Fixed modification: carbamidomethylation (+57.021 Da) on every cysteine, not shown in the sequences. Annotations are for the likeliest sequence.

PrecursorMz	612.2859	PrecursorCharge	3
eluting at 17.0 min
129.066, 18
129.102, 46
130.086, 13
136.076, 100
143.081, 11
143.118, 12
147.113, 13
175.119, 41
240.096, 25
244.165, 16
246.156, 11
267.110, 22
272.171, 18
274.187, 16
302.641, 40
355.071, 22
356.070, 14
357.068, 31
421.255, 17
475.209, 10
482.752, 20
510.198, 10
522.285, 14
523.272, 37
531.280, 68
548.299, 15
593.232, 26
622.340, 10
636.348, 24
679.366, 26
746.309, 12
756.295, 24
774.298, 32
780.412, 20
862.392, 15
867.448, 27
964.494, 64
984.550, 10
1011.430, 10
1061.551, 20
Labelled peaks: {"175.119": "y1", "272.171": "y2", "523.272": "y5", "622.340": "y6", "679.366": "y7", "780.412": "y8", "867.448": "y9", "964.494": "y10", "482.752": "y10++", "1061.551": "y11", "531.280": "y11++", "267.110": "b2", "510.198": "b4", "774.298": "b6", "593.232": "b5-H2O", "756.295": "b6-H2O", "746.309": "a6", "136.076": "imm Y"}
Match: HEENTYPPSTGVGGHPR 99%
Modified residues: none | Calculated mass: 1833.8394 Da | Bonds covered: 11 of 16 | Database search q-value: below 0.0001 | Protein match: Expressed conserved protein (EmuJ_000170100, A0A087VZT3) | Protein positions: 60-76 | Residues whose order the peaks leave open: H1-E2, E3-N4, T5-Y6, G13-H15

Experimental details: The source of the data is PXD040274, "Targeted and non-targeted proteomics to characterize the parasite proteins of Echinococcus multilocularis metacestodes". Sample: Echinococcus multilocularis. Conditions of this sample: material: metacestode vesicle tissue; method: nanoLC C18, Q Exactive, data-dependent label-free. For digestion, trypsin was used. The experiment used HCD for fragmentation.